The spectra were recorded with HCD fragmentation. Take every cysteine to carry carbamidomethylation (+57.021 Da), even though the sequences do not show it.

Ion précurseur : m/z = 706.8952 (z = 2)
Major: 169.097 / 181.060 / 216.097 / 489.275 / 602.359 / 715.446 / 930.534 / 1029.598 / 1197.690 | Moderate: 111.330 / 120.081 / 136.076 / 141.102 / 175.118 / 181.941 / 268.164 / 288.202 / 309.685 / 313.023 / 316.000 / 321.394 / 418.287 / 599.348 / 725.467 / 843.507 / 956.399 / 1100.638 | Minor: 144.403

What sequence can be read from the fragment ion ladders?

Precursor m/z 706.8952, charge 2+, neutral mass 1411.776 Da.

y ions read from the C-terminal end; the starting point is water plus a proton (19.018):
y1 175.118: +156.100 = R
y2 288.202: +113.084 = L/I
y4 489.275: +201.073 = perhaps N + S (order unknown)
y5 602.359: +113.084 = L/I
y6 715.446: +113.087 = L/I
y7 843.507: +128.061 = Q
y8 930.534: +87.027 = S
y9 1029.598: +99.064 = V
y10 1100.638: +71.040 = A
y11 1197.690: +97.052 = P
Last y ion to MH+: 215.09 = perhaps N + T, or Q + S (order unknown)

That gives [215.09]PAVSQLL[201.073]LR; these steps do not settle the rest. Each L may be isoleucine.

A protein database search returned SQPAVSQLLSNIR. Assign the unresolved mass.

215.09 Da is SQ, whose residues add up to 215.091.
201.073 Da is SN, whose residues add up to 201.075.
Calculated mass 1411.778 Da; observed 1411.776 Da.

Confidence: confident
Identified fragments: y1 at 175.118, y2 at 288.202, y4 at 489.275, y5 at 602.359, y6 at 715.446, y7 at 843.507, y8 at 930.534, y9 at 1029.598, y10 at 1100.638, y11 at 1197.690, y11 2+ at 599.348, b2 at 216.097, internal PA-CO at 141.102, internal PA at 169.097, internal PAV at 268.164